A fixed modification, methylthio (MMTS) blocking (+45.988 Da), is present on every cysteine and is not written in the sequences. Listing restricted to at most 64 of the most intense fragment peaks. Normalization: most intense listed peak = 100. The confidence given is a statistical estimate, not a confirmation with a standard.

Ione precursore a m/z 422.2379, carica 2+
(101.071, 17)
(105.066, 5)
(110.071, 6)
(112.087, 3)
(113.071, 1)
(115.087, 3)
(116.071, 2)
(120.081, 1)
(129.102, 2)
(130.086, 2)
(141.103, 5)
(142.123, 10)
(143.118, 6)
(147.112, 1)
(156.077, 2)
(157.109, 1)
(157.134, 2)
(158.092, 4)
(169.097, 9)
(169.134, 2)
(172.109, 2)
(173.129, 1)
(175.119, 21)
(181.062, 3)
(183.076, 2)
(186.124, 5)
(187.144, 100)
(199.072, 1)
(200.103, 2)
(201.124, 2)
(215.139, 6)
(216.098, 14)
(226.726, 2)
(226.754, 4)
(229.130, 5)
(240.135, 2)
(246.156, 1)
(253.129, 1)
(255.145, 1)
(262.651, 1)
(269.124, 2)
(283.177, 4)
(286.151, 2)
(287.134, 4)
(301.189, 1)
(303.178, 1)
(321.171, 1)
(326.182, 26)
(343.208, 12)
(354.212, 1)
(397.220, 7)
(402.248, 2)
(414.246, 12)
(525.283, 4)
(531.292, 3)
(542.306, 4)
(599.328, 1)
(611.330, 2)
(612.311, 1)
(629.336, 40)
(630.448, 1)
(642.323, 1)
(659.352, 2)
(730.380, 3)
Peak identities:
y1 +R 175.119
y2 +A 246.156
y3 +P 343.208
y4 +A 414.246
y5 +Q 542.306
y6 +S 629.336
b2 +TI 215.139
y1-H2O 157.109
y1-NH3 158.092
y2-NH3 229.130
y3-NH3 326.182
y4-NH3 397.220
y5-NH3 525.283
y6-H2O 611.330
y6-NH3 612.311
a2 187.144
internal AP-CO 141.103
internal AP 169.097
internal QA-CO 172.109
internal IS-CO 173.129
internal QA 200.103
internal IS 201.124
internal SQ 216.098
internal APA 240.135
internal SQA-H2O 269.124
internal SQA 287.134
imm Q 101.071
imm R-NH3 112.087
Possible peptides: {"TISQAPAR": "high, 99%"}
Molecular formula: C35H62N12O12
Intensity explained: 77%
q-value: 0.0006
Source protein: Zinc phosphodiesterase ELAC protein 2 (ELAC2, Q9BQ52)
Organism: Homo sapiens
Neutral mass: 842.461 Da

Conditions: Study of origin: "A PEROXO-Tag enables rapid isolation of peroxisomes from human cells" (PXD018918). Organism of origin: Homo sapiens. Sample details: strain: HEK293T; material: whole-cell lysate; extract: none (whole-cell digest); pool: Control-PEROXO and HA-PEROXO cells combined, high pH fractionated. Enzyme used for proteolysis: trypsin. Spectrometer: Q Exactive HF-X.